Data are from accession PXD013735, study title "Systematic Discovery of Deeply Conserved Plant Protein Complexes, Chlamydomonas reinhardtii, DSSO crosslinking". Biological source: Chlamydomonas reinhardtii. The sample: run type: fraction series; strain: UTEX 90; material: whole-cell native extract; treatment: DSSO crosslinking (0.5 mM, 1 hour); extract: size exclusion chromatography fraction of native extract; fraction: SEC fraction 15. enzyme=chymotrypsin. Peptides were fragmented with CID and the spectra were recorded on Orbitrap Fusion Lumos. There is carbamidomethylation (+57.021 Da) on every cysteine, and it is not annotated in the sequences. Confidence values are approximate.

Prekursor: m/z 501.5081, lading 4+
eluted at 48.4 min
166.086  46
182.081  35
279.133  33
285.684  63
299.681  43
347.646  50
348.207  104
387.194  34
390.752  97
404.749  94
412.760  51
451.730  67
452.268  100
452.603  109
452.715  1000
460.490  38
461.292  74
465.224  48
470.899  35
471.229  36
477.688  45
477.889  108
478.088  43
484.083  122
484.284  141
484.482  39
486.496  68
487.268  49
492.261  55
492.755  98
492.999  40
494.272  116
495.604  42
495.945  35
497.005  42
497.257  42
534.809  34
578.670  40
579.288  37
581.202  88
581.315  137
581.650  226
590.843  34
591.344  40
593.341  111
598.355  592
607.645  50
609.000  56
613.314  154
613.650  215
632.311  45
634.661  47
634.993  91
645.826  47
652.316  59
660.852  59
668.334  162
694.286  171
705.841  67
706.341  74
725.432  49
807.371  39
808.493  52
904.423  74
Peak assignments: 166.086 = y1, 494.272 = y4, 593.341 = y5, 581.315 = y16(3+), 634.661 = y17(3+), 632.311 = b12(2+), 705.841 = b13(2+), 470.899 = b13(3+), 613.314 = b17(3+), 497.005 = precursor-H2O(4+), 497.257 = precursor-NH3(4+), 471.229 = b13(3+) isotope, 581.650 = y16(3+) isotope, 613.650 = b17(3+) isotope, 634.993 = y17(3+) isotope, 706.341 = b13(2+) isotope
Match: TCSRGSTKTLGNFVRATF
Certainty: 0.90
Modified residues: only the fixed ones; Chemical formula: C85H139N27O27S; Bond coverage: 6 of 17; Protein match: Small ribosomal subunit protein uS5 (CHLRE_01g039250v5, A0A2K3E794); Position in protein: 222-239; Protein's organism: Chlamydomonas reinhardtii